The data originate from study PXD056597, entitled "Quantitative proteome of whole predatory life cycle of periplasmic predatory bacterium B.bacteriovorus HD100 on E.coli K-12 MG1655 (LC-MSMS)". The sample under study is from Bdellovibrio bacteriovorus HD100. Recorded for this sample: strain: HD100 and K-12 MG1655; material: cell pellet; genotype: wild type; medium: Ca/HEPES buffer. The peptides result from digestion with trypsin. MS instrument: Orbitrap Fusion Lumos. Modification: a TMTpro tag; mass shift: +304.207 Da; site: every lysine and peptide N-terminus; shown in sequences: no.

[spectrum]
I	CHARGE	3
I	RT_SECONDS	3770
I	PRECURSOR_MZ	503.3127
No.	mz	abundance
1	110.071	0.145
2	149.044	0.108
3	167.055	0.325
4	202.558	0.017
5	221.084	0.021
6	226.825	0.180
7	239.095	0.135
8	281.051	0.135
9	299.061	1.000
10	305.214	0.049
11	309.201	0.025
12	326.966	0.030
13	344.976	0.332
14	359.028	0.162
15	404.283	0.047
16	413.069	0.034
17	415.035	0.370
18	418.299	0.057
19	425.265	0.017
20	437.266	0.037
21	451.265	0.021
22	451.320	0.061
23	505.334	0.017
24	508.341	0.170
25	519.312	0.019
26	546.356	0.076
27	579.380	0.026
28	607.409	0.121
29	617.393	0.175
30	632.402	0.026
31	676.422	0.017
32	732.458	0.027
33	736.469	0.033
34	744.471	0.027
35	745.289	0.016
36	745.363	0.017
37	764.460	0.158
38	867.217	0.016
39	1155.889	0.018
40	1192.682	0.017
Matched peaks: 451.32 -> y1, 508.34 -> y2, 607.41 -> y3, 744.47 -> y4, 418.30 -> b1, 546.36 -> b2, 617.39 -> b3, 764.46 -> b4, 451.27 -> b5(2+), 736.47 -> a4, 110.07 -> imm(H), 305.21 -> intact tag
Suggested sequence: LQAFHVGK
Certainty: 0.99
Could also be: none in contention
Modified residues: only the fixed ones; Chemical formula: C58[13C]14H116N14[15N]4O16; Calculated mass: 1506.9168 Da; Intensity explained: 26%; Bond coverage: 7 of 7; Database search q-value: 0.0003; From protein: Urease accessory protein UreH-like transmembrane domain-containing protein (Bd2615, Q6MK01); Residues: 117-124; Residues the ladder does not order: none